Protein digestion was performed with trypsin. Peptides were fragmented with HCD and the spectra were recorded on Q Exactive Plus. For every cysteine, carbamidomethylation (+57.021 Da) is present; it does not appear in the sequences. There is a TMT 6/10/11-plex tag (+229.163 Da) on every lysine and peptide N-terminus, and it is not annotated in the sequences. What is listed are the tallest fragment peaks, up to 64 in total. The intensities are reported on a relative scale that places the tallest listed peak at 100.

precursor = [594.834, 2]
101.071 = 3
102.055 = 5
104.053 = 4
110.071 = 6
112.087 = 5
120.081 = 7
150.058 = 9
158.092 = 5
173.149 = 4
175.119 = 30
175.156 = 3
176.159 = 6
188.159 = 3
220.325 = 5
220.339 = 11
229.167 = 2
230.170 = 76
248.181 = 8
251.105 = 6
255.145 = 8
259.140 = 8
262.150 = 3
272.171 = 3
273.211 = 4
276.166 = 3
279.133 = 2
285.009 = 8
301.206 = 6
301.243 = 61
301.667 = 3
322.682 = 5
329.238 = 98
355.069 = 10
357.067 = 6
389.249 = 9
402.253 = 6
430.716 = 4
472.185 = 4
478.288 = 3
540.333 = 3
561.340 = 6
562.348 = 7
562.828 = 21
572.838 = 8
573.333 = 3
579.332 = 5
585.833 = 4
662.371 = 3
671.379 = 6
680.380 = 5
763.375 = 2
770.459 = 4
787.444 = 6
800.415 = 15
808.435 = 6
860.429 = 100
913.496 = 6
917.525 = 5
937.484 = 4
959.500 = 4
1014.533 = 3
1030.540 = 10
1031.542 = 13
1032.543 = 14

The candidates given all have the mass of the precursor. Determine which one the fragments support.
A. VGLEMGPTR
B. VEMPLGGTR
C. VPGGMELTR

C
Matched ions (b and y): 7 for A, 7 for B and 11 for C.

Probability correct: 99%
Explained peaks: 175.119 y(1) | 276.166 y(2) | 389.249 y(3) | 763.375 y(7) | 860.429 y(8) | 430.716 y(8)++ | 329.238 b(1) | 540.333 b(4) | 671.379 b(5) | 800.415 b(6) | 913.496 b(7) | 158.092 y(1)-NH3 | 259.140 y(2)-NH3 | 301.243 a(1) | 585.833 prec-H2O++ | 472.185 internal PGGME | 102.055 immonium E | 104.053 immonium M | 112.087 immonium R-NH3 | 230.170 cleaved tag